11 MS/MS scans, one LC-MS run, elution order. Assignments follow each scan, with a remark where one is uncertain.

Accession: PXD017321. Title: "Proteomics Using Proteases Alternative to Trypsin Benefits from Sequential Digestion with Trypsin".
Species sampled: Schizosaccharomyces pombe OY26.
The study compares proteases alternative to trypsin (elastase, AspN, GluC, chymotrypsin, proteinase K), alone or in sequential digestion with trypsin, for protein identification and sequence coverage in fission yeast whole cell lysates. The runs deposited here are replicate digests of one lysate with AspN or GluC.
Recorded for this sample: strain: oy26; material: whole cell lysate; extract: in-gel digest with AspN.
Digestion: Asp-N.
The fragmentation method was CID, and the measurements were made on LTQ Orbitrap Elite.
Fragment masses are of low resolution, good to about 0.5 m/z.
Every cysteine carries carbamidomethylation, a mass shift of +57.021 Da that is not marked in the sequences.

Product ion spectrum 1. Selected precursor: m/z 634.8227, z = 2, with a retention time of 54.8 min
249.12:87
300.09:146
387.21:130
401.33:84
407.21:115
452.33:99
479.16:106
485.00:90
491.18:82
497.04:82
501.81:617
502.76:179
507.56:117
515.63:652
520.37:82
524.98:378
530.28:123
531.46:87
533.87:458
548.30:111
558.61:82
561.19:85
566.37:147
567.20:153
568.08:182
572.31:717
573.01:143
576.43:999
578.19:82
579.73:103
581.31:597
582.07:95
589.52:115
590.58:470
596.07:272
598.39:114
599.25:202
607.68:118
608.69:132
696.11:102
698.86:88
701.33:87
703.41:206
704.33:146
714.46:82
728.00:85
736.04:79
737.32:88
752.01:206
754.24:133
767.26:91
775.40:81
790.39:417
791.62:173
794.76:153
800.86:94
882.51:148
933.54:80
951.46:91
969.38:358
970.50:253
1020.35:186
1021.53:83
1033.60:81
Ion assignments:
ion	m/z
y(3)+	300.09
y(4)+	387.21
y(7)+	703.41
y(8)+	790.39
y(10)+	1020.35
b(2)+	249.12
b(4)+	479.16
b(5)+	566.37
b(7)+	754.24
b(8)+	882.51
b(9)+	969.38
b(10)++	533.87
b(11)++	590.58
y(6)-H2O+	598.39
b(5)-H2O+	548.30
b(7)-H2O+	736.04
b(9)-H2O+	951.46
b(9)+ 13C	970.50
y(10)+ 13C	1021.53
Shortlist:
* FTTESSTKSPIA [0.99]
Chemical formula: C55H89N13O21
Intensity explained: 30%
Protein: Cardiolipin synthase (CMP-forming) / mitochondrial hydrolase fusion protein (crd1, O13899)
Termini: one end was not made by the enzyme

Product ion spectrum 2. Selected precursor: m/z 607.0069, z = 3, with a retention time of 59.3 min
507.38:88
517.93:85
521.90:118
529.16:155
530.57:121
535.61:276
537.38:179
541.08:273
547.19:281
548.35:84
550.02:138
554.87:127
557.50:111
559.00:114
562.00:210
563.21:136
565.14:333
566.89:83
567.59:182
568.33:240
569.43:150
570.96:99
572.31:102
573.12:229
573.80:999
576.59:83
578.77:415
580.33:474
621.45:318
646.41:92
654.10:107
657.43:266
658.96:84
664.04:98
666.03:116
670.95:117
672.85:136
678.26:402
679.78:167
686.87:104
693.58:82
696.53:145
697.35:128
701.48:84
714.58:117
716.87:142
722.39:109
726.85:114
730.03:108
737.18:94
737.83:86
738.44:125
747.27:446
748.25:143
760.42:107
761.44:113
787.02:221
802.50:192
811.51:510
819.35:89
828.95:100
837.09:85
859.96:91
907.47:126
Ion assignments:
ion	m/z
y(5)+	547.19
y(6)+	646.41
y(7)+	760.42
y(8)+	907.47
y(10)++	562.00
y(12)++	696.53
y(13)++	747.27
b(13)++	730.03
b(15)++	837.09
y(5)+ 13C	548.35
Shortlist:
* TPQTLRSKFNVGEITK [0.99]
Chemical formula: C80H135N23O25
Intensity explained: 15%
Protein: Protein hob1 (hob1, O74352)
Termini: one end was not made by the enzyme

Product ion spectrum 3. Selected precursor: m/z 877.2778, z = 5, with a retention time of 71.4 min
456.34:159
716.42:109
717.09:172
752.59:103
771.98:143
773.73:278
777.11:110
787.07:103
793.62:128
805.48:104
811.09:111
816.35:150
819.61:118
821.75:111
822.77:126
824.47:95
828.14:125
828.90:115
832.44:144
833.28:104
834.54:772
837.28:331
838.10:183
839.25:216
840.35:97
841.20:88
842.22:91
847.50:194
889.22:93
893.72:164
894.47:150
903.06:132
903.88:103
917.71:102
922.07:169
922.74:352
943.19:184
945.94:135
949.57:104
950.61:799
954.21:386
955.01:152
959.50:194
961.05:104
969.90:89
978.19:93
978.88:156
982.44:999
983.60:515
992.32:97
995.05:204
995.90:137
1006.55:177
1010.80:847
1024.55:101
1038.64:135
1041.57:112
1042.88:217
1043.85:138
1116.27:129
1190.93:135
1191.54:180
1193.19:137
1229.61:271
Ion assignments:
ion	m/z
y(8)+	959.50
y(19)++	1116.27
y(21)++	1193.19
b(4)+	456.34
y(9)-NH3+	1041.57
y(26)+++ or y(17)++	995.05
Shortlist:
* DVKLIQNPEFKSRPSKEGPNQALMKNPLYVSNVTRQVR as its M+1 isotope [0.90]
Chemical formula: C192H318N58O57S
Intensity explained: 7%
Protein: Arginase (aru1, Q10066)

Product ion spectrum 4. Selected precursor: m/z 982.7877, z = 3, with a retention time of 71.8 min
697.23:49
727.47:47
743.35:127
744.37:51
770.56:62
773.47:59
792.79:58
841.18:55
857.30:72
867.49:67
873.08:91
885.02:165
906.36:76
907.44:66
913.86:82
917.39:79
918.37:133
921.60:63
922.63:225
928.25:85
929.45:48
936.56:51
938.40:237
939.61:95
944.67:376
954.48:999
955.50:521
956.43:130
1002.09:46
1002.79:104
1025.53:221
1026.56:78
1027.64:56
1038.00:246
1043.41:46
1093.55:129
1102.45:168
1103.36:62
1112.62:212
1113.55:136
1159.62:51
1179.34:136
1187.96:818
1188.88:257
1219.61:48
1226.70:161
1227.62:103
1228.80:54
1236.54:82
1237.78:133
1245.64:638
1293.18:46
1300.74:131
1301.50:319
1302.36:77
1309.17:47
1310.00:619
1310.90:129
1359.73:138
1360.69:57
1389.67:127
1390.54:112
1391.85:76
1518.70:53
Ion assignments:
ion	m/z
y(5)+	743.35
y(6)+	857.30
y(7)+	954.48
y(8)+	1025.53
y(9)+	1112.62
y(10)+	1226.70
y(11)+	1389.67
y(12)+	1518.70
y(15)++	938.40
y(16)++	1002.09
y(17)++	1038.00
y(19)++	1159.62
y(20)++	1187.96
y(22)++	1310.00
b(16)++	918.37
b(23)+++	885.02
b(24)+++	922.63
y(7)-H2O+	936.56
y(20)-H2O++	1179.34
y(22)-H2O++	1300.74
y(24)+++ or b(9)+	944.67
y(18)++ or b(20)++	1102.45
y(7)+ 13C	955.50
y(8)+ 13C	1026.56
y(9)+ 13C	1113.55
y(10)+ 13C	1227.62
y(11)+ 13C	1390.54
Shortlist:
* DNVENGN[Deamidated]EAKRSLEYNSAPNYRELY [0.35]
* DNVEN[Deamidated]GNEAKRSLEYNSAPNYRELY [0.20]
* DNVENGNEAKRSLEYN[Deamidated]SAPNYRELY [0.15]
* DNVENGNEAKR[Deamidated]SLEYNSAPNYRELY [0.10]
The site of the modification is ambiguous.

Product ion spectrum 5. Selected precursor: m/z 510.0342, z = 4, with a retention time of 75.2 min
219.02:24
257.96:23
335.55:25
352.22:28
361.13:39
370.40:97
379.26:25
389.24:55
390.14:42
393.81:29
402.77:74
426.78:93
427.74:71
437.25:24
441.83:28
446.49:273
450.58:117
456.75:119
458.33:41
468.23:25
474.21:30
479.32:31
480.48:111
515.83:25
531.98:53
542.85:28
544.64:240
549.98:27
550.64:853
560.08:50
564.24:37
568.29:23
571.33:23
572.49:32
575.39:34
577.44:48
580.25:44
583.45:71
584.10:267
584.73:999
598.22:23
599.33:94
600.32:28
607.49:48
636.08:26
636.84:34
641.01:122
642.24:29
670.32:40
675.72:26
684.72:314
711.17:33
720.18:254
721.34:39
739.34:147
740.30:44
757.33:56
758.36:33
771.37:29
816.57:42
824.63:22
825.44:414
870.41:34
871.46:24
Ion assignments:
ion	m/z
y(9)++	446.49
y(11)++	584.73
y(12)++	641.01
y(13)++	684.72
y(13)+++	456.75
y(14)++	720.18
y(14)+++	480.48
y(16)++	825.44
y(16)+++	550.64
b(2)+	219.02
b(4)+	389.24
b(6)+	599.33
b(7)+	670.32
b(8)+	757.33
b(9)+	870.41
b(8)-H2O+	739.34
b(6)+ 13C	600.32
b(8)-H2O+ 13C	740.30
b(8)+ 13C	758.36
b(9)+ 13C	871.46
Shortlist:
* MSAVPIASLYLSTGRAGKKS [0.99]
Chemical formula: C89H153N25O27S
Intensity explained: 65%
Protein: Hexokinase-2 (hxk2, P50521)
Termini: one end was not made by the enzyme

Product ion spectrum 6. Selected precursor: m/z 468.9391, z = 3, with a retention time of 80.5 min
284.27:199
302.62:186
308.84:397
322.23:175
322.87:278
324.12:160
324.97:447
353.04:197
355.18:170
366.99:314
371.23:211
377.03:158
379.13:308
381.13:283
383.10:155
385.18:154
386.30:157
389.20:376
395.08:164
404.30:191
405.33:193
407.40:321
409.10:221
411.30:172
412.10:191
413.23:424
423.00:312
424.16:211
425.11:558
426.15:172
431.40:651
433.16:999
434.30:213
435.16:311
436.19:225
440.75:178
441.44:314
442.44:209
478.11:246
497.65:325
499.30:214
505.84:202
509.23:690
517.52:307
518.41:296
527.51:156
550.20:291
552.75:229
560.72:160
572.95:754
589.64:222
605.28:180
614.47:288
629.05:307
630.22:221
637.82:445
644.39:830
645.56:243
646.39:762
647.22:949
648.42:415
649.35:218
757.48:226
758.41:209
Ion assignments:
ion	m/z
y(3)+	389.20
y(4)+	517.52
b(6)+	644.39
b(7)+	757.48
b(7)++	379.13
b(9)++	509.23
b(10)++	572.95
b(11)++	637.82
b(6)++ or y(8)+++	322.87
b(6)+ 13C	645.56
Shortlist:
* PRVSGFLMKKEL [0.99]
Chemical formula: C64H109N17O16S
Intensity explained: 22%
Protein: Phosphoglycerate kinase (pgk1, O60101)
Termini: one end was not made by the enzyme

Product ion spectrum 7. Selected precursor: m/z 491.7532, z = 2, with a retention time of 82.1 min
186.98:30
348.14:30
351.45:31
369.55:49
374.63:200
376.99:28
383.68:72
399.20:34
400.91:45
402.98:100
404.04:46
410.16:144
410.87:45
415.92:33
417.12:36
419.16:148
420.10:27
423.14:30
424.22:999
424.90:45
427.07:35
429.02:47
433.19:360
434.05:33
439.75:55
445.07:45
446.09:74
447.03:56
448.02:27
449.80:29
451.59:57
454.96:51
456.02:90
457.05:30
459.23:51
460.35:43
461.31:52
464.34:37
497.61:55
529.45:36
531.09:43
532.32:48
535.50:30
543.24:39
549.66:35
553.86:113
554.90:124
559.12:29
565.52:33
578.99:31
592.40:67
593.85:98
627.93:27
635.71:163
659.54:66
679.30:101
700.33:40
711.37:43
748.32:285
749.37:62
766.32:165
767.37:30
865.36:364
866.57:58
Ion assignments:
ion	m/z
y(6)+	711.37
b(4)+	532.32
b(5)+	679.30
b(6)+	766.32
b(7)+	865.36
b(7)++	433.19
b(6)-H2O+	748.32
b(7)-H2O++	424.22
b(6)+ 13C	767.37
Shortlist:
* DRPYFSVV [0.99]
Chemical formula: C46H67N11O13
Intensity explained: 43%
Protein: Glycerol-3-phosphate dehydrogenase [NAD(+)] 1 (gpd1, P21696)
Termini: one end was not made by the enzyme

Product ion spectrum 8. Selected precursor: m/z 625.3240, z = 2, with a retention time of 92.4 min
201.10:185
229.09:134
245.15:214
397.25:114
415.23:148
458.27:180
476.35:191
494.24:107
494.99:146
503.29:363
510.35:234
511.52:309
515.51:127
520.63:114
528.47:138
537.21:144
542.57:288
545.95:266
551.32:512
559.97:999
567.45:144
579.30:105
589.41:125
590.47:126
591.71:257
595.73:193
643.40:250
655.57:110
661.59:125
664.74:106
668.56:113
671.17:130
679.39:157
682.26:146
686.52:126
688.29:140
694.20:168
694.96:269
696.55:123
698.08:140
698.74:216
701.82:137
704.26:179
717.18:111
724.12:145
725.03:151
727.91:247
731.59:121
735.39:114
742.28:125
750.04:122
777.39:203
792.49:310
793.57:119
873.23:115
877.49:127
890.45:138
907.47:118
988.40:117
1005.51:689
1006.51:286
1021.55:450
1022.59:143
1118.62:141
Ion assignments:
ion	m/z
y(2)+	245.15
y(6)+	735.39
y(7)+	792.49
y(8)+	907.47
y(9)+	1021.55
y(9)++	511.52
b(2)+	229.09
b(4)+	458.27
b(6)+	643.40
b(8)+	877.49
b(9)+	1005.51
b(10)+	1118.62
b(10)++	559.97
y(5)-H2O+	589.41
y(8)-NH3+	890.45
a(2)+	201.10
b(9)++ or y(4)-NH3+	503.29
y(7)+ 13C	793.57
b(9)+ 13C	1006.51
y(9)+ 13C	1022.59
Shortlist:
* DINDGKSFQLL [0.99]
Chemical formula: C55H88N14O19
Intensity explained: 43%
Protein: Small ribosomal subunit protein uS13A (rps1801, P0CT66)
Termini: one end was not made by the enzyme

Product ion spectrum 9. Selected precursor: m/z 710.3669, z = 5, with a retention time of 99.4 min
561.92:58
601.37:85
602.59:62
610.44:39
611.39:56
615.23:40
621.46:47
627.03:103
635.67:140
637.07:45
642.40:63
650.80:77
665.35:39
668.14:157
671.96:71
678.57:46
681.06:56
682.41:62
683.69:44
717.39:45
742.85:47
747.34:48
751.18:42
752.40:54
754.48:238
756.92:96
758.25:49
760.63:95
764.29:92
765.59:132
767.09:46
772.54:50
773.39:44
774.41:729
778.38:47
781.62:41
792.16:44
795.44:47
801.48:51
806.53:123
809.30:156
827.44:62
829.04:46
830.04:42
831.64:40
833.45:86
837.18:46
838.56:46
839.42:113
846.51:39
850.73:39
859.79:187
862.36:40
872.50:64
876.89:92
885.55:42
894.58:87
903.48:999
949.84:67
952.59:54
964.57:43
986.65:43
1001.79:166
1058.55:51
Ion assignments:
ion	m/z
y(5)+	601.37
y(7)+	801.48
y(8)+	964.57
y(15)++	859.79
y(16)++	903.48
y(20)+++	760.63
y(16)-H2O++	894.58
b(10)++ or y(17)+++	635.67
b(17)+++ or y(18)+++	668.14
y(18)++ or b(17)++	1001.79
Shortlist:
* DRAKWYMGNFYNPVSTAIN[Deamidated]RVVYSLPRNSK [0.35]
* DRAKWYMGNFYNPVSTAINRVVYSLPRNSK as its M+1 isotope [0.30]
* DRAKWYMGNFYN[Deamidated]PVSTAINRVVYSLPRNSK [0.15]
* DRAKWYMGN[Deamidated]FYNPVSTAINRVVYSLPRNSK [0.05]
Either deamidation, or the instrument picked a heavier isotope.
Protein: Dolichyl-diphosphooligosaccharide--protein glycosyltransferase subunit 1 (ost1, Q10176)

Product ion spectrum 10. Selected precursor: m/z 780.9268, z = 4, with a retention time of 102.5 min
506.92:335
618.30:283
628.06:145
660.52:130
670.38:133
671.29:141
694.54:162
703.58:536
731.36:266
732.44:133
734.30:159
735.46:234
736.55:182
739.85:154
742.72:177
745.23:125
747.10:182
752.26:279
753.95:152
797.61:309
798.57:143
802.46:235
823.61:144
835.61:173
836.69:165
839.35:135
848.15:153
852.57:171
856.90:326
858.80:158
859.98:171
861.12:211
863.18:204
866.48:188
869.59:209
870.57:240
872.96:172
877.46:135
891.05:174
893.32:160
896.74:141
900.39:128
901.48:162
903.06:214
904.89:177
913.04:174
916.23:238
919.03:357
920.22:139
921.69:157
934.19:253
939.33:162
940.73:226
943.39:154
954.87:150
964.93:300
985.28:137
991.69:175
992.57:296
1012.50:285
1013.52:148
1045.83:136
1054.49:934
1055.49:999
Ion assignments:
ion	m/z
y(5)+	618.30
y(6)+	731.36
y(7)+	802.46
y(9)+	1012.50
y(9)++	506.92
y(15)++	823.61
y(17)++	916.23
y(25)+++	964.93
b(8)+	943.39
b(18)++	1054.49
b(18)+++	703.58
y(6)+ 13C	732.44
y(9)+ 13C	1013.52
Shortlist:
* DIWVTSKLWCNAHRAGLVPLALEKTLQ as its M+1 isotope [0.99]
Chemical formula: C142H227N39O38S
Intensity explained: 28%
Protein: Uncharacterized oxidoreductase C8E4.04 (SPBC8E4.04, O42888)

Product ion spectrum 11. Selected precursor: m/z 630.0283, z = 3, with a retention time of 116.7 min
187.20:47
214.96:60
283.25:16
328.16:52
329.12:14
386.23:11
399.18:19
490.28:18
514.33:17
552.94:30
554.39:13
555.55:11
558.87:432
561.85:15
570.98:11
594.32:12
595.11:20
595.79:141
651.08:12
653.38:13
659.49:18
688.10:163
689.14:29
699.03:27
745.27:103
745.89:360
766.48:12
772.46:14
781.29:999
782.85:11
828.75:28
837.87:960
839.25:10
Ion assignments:
ion	m/z
y(10)++	595.79
y(12)++	688.10
y(13)++	745.89
y(14)++	781.29
y(15)++	837.87
y(15)+++	558.87
b(2)+	214.96
b(3)+	328.16
a(2)+	187.20
Shortlist:
* DVIAN[Deamidated]GQPLGRIVFKLF [0.98]
Chemical formula: C89H142N22O23
Intensity explained: 87%
Protein: Peptidyl-prolyl cis-trans isomerase (ppi1, P18253)